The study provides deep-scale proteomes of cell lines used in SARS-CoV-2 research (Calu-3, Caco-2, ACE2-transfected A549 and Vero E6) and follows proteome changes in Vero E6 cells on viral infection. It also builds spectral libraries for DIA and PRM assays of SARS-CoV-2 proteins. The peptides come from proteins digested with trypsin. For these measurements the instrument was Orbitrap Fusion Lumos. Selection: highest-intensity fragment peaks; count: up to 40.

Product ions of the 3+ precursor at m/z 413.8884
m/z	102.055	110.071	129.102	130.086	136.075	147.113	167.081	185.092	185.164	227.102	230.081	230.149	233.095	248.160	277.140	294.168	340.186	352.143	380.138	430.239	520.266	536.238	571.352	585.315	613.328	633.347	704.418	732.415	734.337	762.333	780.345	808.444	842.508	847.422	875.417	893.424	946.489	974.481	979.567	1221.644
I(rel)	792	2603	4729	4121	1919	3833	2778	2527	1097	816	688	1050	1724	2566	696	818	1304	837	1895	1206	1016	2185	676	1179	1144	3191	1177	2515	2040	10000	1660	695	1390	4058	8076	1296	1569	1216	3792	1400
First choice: EMHRPELVTK (near certain)
Modified residues: none; Chemical formula: C53H90N16O16S; Intensity explained: 63%; Cleavages seen: 6 of 9; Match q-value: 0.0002; Neutral mass: 1238.643 Da; Residues whose order the peaks leave open: E1-M2, R4-E6
Identified fragments: 147.113 = y1, 248.160 = y2, 842.508 = y7, 979.567 = y8, 780.345 = b6, 893.424 = b7, 129.102 = y1-H2O, 130.086 = y1-NH3, 230.149 = y2-H2O, 380.138 = b3-H2O, 536.238 = b4-H2O, 762.333 = b6-H2O, 875.417 = b7-H2O, 974.481 = b8-H2O, 102.055 = a1, 233.095 = a2, 227.102 = int(PE), 294.168 = int(HR), 340.186 = int(PEL), 110.071 = imm H